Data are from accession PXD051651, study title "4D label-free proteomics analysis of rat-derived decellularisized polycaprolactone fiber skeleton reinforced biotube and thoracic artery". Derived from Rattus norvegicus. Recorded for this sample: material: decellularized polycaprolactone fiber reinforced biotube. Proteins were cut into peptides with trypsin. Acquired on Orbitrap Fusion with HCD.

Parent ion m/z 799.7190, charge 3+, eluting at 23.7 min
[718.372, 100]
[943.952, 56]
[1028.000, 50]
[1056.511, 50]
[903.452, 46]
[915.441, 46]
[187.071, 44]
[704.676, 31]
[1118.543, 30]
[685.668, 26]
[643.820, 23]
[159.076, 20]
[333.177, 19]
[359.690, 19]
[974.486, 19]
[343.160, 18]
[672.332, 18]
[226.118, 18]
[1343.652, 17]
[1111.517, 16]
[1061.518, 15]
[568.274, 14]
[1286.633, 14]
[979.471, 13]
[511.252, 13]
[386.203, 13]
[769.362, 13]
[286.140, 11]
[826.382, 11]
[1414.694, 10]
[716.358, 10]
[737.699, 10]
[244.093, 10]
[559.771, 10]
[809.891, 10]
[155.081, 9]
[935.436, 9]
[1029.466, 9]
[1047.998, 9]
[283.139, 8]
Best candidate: none found
Measured neutral mass: 2396.135 Da